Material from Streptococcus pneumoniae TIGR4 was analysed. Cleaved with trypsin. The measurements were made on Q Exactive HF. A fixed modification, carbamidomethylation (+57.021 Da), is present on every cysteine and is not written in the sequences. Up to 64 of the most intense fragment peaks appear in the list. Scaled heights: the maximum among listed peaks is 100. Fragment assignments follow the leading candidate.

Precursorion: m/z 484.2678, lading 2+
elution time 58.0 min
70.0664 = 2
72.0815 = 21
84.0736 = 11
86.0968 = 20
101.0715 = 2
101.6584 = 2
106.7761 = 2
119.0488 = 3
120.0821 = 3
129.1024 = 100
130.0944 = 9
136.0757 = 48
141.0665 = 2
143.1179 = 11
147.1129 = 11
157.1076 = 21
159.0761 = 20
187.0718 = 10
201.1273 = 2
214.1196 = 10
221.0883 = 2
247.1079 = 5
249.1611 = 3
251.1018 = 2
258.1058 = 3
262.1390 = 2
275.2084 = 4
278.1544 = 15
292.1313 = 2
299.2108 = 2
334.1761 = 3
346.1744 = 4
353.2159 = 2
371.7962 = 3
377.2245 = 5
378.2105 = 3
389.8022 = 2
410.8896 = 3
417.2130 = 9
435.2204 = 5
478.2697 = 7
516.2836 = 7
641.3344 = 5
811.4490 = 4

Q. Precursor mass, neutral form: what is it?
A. The m/z less the proton mass (1.00728), all multiplied by 2, is 966.521 Da.

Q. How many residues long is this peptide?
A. Residue count: 9.

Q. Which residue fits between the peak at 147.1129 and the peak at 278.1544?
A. Gap 131.0415: methionine (M), residue mass 131.0405.

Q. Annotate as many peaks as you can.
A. y1 = 147.1129; y2 = 278.1544; y3 = 377.2245; y4 = 478.2697; y5 = 641.3344; y7 = 811.4490; b3 = 214.1196; a2 = 129.1024; int(GLY) = 334.1761; V immonium = 72.0815; L/I immonium = 86.0968; Y immonium = 136.0757

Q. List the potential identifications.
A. GVGLYTVMK - 99%

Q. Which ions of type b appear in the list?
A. b3.

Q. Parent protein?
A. Sensor histidine kinase BlpH (blpH, A0A0H2UNS8), residues 409 to 417.

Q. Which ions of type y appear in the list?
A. y1, y2, y3, y4, y5 and y7.

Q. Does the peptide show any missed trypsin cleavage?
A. No missed cleavages.